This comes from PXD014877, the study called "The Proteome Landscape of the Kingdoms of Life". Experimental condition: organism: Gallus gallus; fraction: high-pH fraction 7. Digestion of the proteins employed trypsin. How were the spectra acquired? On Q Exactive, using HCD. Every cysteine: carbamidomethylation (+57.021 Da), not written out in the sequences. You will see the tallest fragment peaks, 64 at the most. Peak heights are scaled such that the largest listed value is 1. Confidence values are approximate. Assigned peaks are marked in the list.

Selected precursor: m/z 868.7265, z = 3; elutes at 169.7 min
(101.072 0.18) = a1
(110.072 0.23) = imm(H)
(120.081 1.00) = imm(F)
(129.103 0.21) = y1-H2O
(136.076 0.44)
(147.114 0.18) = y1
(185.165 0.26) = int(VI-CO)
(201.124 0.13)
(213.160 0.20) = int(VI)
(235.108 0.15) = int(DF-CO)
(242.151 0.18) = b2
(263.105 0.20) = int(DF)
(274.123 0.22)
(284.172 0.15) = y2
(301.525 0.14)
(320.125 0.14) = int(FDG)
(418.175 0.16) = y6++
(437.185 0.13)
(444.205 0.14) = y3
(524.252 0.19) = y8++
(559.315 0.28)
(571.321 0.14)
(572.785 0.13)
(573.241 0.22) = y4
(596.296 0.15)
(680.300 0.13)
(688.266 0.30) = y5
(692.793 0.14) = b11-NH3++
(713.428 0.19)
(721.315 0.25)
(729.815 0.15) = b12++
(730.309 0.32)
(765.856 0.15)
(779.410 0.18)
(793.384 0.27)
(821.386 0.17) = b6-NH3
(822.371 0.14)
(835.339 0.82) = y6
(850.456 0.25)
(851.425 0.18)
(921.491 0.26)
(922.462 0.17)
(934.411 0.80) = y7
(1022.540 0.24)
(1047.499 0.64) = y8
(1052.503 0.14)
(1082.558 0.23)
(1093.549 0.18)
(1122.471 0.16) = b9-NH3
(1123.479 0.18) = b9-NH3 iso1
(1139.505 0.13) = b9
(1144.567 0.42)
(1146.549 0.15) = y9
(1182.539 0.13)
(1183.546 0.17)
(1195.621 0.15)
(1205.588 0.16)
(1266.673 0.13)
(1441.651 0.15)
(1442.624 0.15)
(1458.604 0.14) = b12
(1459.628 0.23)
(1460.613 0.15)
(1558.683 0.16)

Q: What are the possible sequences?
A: QLLHWCGEDFDGVIVFDECHK
Confidence: high, 99%

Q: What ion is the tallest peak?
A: m/z 120.081: imm(F), the immonium ion of phenylalanine.

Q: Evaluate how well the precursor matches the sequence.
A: Computed m/z 868.7264, giving +0.1 ppm error.

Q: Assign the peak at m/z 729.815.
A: The peak at m/z 729.815 belongs to b12++, i.e. the first 12 residues (QLLHWCGEDFDG), charge 2+.